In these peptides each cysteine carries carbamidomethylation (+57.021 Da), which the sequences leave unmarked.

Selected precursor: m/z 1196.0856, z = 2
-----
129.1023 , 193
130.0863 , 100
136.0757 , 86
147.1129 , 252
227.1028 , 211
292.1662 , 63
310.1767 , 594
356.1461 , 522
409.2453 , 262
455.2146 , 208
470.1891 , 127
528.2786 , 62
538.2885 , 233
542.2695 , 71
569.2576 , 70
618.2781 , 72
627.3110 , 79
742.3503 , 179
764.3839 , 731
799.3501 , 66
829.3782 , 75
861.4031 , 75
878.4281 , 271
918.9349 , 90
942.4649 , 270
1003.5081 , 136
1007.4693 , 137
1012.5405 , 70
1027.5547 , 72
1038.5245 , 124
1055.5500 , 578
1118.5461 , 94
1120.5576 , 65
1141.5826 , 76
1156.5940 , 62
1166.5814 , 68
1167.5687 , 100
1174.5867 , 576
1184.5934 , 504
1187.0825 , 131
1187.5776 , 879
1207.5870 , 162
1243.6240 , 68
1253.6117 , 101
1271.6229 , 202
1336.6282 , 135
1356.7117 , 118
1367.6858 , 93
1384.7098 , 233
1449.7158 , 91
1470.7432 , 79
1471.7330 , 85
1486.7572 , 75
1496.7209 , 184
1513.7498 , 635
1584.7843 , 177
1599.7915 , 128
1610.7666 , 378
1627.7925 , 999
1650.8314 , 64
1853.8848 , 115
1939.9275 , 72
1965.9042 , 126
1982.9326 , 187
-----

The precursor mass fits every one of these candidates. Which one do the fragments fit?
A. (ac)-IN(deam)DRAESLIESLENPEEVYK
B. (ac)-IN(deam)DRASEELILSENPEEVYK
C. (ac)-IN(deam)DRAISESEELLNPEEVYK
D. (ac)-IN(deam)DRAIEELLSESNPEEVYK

A
Matched b and y ion counts: 25 for A, 18 for B, 15 for C and 13 for D.

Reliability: near certain, 99%
Labelled peaks:
ion	m/z
y1-H2O	129.1023
y1-NH3	130.0863
Y immonium	136.0757
y1	147.1129
int(PE)	227.1028
y2-H2O	292.1662
y2	310.1767
int(PEE)	356.1461
y3	409.2453
int(PEEV)	455.2146
int(ENPE)	470.1891
y4	538.2885
b4	542.2695
int(PEEVY)	618.2781
b11-H2O²⁺	627.3110
b6	742.3503
y6	764.3839
b7	829.3782
y7-NH3	861.4031
y7	878.4281
b16-NH3²⁺	918.9349
b8	942.4649
y17²⁺	1003.5081
y8	1007.4693
a9	1027.5547
b9-NH3	1038.5245
b9	1055.5500
y19²⁺	1118.5461
y9	1120.5576
a10	1156.5940
b10-H2O	1166.5814
b10-NH3	1167.5687
b10	1184.5934
p-H2O²⁺	1187.0825
p-NH3²⁺	1187.5776
y10	1207.5870
a11	1243.6240
b11-H2O	1253.6117
b11	1271.6229
y11	1336.6282
a12	1356.7117
b12-NH3	1367.6858
b12	1384.7098
y12	1449.7158
b13-NH3	1496.7209
b13	1513.7498
a14	1599.7915
b14-NH3	1610.7666
b14	1627.7925
b16	1853.8848
b17-NH3	1965.9042
b17	1982.9326